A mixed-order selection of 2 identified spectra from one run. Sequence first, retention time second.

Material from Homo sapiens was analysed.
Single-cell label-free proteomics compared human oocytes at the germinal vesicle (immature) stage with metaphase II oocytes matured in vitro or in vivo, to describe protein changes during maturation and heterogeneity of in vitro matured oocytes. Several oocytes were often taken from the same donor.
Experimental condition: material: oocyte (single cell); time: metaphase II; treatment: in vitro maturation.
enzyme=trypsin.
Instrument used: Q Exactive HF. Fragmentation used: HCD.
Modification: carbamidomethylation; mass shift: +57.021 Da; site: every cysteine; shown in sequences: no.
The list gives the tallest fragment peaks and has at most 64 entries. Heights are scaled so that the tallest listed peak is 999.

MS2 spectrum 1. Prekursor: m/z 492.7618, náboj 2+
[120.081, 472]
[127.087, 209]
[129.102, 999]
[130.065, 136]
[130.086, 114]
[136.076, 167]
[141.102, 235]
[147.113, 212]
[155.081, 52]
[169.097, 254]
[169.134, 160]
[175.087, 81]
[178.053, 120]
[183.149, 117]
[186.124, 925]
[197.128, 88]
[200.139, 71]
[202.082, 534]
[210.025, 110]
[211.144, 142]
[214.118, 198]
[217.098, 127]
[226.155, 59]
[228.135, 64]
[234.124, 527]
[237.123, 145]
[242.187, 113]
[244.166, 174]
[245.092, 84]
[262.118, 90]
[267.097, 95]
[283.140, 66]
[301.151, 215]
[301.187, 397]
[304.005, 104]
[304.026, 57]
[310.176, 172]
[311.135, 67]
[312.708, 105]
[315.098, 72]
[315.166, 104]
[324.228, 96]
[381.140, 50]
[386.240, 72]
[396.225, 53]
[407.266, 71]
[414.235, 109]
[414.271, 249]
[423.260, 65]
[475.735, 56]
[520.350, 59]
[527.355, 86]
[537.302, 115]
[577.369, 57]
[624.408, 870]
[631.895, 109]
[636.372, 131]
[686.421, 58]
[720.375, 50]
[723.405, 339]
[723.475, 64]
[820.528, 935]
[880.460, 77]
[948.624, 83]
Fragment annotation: 147.113 (y1 +K); 310.176 (y2 +Y); 423.260 (y3 +L); 537.302 (y4 +N); 636.372 (y5 +V); 723.405 (y6 +S); 262.118 (b2 +NF); 129.102 (y1-H2O); 130.086 (y1-NH3); 245.092 (b2-NH3); 234.124 (a2); 414.235 (internal SVNL); 120.081 (imm(F)); 136.076 (imm(Y))
Call: NFSVNLYK [99%]
Looks chimeric with: NVSNLKPVPLIGPK (3+, m/z 492.64): 214.118 (b2); 244.166 (y2); 301.151 (b3); 301.187 (y3); 414.271 (y4); 527.355 (y5); 624.408 (y6); 723.475 (y7); 820.528 (y8); 948.624 (y9)
Eluted at 28.4 min

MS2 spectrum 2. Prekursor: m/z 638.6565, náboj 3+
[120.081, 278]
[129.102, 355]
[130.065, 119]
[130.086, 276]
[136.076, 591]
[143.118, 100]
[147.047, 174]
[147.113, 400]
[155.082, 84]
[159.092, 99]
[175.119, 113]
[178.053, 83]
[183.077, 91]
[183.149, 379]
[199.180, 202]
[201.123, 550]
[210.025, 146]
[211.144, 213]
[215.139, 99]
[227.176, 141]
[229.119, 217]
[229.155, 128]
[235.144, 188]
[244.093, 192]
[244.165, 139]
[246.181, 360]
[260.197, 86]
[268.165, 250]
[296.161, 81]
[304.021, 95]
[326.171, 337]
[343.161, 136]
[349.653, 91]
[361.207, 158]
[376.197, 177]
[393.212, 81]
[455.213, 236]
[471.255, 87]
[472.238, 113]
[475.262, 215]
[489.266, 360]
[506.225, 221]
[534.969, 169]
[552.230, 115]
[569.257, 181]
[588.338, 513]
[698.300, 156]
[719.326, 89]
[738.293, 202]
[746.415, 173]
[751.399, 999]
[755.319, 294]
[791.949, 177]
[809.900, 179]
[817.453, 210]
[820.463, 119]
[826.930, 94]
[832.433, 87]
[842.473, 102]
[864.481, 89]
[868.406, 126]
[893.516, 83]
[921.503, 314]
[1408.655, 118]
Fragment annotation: 147.113 (y1 +K); 246.181 (y2 +V); 361.207 (y3 +D); 489.266 (y4 +Q); 588.338 (y5 +V); 751.399 (y6 +Y); 864.481 (y7 +I); 921.503 (y8 +G); 1408.655 (y12); 809.900 (y14++ +PL); 183.077 (b2 +(pyro)-QA); 296.161 (b3 +I); 393.212 (b4 +P); 129.102 (y1-H2O); 130.086 (y1-NH3); 229.155 (y2-NH3); 471.255 (y4-H2O); 472.238 (y4-NH3); 155.082 (a2); 268.165 (a3); 183.149 (internal IP-CO); 201.123 (internal LD-CO); 211.144 (internal IP); 229.119 (internal LD); 244.093 (internal EN); 326.171 (internal PLD); 343.161 (internal VQD); 455.213 (internal PLDE); 506.225 (internal YVQD); 569.257 (internal PLDEN); 698.300 (internal PLDENE); 136.076 (imm(Y))
Call: (pyro)-QAIPLDENEGIYVQDVK [99%]
Eluted at 70.3 min